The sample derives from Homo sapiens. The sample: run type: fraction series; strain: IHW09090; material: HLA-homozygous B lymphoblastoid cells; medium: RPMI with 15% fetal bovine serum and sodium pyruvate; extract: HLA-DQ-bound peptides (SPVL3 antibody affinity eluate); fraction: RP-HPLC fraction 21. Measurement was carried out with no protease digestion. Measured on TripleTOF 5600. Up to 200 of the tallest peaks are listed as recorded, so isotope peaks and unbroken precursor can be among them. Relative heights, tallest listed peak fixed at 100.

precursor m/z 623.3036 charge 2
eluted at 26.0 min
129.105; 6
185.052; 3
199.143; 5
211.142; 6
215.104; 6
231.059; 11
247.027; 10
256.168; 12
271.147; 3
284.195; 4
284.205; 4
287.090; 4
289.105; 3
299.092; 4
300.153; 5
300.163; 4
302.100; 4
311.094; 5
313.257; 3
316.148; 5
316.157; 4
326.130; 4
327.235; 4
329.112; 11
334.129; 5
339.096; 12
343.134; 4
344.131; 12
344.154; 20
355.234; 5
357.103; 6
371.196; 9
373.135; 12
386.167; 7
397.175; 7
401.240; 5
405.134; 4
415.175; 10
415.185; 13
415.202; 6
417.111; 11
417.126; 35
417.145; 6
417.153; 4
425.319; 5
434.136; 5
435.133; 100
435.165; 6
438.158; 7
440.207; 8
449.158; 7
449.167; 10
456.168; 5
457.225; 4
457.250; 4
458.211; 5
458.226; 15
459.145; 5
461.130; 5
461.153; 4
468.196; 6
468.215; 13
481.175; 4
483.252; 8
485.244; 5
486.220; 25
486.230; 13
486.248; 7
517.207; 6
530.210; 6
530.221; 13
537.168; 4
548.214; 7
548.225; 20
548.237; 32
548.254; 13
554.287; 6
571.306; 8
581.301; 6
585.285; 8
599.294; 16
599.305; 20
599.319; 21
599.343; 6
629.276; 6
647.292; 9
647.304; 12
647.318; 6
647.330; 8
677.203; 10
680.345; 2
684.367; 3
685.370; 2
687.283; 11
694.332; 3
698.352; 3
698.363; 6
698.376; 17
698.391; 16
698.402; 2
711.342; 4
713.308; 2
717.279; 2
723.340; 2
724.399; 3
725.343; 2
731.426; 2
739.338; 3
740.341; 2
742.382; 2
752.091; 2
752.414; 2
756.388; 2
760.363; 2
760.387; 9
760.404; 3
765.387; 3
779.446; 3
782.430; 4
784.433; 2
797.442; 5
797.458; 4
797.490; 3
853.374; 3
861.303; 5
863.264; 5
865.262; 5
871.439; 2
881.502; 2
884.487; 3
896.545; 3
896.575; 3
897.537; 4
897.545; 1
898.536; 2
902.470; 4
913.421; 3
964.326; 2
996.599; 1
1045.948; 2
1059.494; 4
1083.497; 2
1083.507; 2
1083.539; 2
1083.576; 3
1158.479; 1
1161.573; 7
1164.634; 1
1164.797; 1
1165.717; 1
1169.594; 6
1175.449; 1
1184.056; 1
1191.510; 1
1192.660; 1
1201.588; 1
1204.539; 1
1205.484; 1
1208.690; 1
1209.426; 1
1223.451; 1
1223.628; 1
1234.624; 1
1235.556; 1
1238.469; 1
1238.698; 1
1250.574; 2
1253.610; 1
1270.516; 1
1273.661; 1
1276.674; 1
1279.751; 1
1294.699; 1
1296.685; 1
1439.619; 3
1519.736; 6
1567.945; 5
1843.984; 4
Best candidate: DDIAALVVDNGSG, 99%
Mods: none
Calculated monoisotopic mass: 1244.5885 Da
Matched intensity: 24%
Bond coverage: 8 of 12
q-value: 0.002
Observed mass: 1244.593 Da
Labelled peaks:
| m/z | ion |
|---|---|
| 449.167 | y5+ |
| 548.237 | y6+ |
| 647.304 | y7+ |
| 760.387 | y8+ |
| 902.470 | y10+ |
| 231.059 | b2+ |
| 415.185 | b4+ |
| 486.220 | b5+ |
| 599.305 | b6+ |
| 698.376 | b7+ |
| 797.442 | b8+ |
| 1083.539 | b11+ |
| 530.221 | y6-H2O+ |
| 742.382 | y8-H2O+ |
| 326.130 | b3-H2O+ |
| 397.175 | b4-H2O+ |
| 468.215 | b5-H2O+ |
| 581.301 | b6-H2O+ |
| 779.446 | b8-H2O+ |
| 316.148 | a3+ |
| 458.226 | a5+ |
| 256.168 | internal IAA |
| 355.234 | internal AALV |
| 371.196 | internal DIAA |
| 386.167 | internal VDNG |